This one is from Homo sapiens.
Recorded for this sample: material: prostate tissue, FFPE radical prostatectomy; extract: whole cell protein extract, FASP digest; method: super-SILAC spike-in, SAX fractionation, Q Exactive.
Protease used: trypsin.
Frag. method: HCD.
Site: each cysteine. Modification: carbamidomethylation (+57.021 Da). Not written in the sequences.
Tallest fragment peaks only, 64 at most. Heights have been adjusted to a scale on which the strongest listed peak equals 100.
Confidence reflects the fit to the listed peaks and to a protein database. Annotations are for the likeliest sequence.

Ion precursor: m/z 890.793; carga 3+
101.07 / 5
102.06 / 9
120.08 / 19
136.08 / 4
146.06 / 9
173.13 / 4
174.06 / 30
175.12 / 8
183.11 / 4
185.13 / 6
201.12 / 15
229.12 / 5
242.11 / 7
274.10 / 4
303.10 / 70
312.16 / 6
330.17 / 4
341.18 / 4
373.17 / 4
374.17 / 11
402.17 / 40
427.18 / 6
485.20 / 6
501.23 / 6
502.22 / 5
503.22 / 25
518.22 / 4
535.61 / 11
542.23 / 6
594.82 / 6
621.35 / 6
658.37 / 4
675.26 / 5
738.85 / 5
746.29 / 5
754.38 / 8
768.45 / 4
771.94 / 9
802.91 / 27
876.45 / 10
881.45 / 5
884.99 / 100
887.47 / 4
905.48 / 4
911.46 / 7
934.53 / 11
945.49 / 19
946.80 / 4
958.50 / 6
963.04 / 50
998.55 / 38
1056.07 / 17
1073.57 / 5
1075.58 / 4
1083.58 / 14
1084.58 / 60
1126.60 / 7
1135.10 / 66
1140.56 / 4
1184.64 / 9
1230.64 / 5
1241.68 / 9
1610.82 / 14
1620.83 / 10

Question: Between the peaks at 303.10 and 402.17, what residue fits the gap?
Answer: Observed difference: 99.07. Matching residue: valine (V). Residue mass: 99.07.

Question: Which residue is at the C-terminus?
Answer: R, arginine.

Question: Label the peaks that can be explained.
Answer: {"y1 +R": 175.12, "y5": 658.37, "y13++": 771.94, "y15++ +PE": 884.99, "y16++ +V": 934.53, "y17++ +G": 963.04, "y18++ +A": 998.55, "y19++ +D": 1056.07, "y20++ +G": 1084.58, "y21++ +T": 1135.10, "y22++ +V": 1184.64, "b1 +(ac)-M": 174.06, "b2 +E": 303.10, "b3 +V": 402.17, "b4 +T": 503.22, "b6 +GD": 675.26, "y20-H2O++": 1075.58, "y21-NH3++": 1126.60, "b4-H2O": 485.20, "b5-H2O": 542.23, "a1": 146.06, "a3": 374.17, "VT-CO internal": 173.13, "VT-H2O internal": 183.11, "VT internal": 201.12, "EV internal": 229.12, "TGD internal": 274.10, "EVT-H2O internal": 312.16, "EVT internal": 330.17, "VTGD internal": 373.17, "immonium E": 102.06}

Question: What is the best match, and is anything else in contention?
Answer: (ac)-MEVTGDAGVPESGEIRTLKPCLLR, 0.99

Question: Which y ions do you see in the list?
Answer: y1, y5, y13, y15, y16, y17, y18, y19, y20, y21 and y22.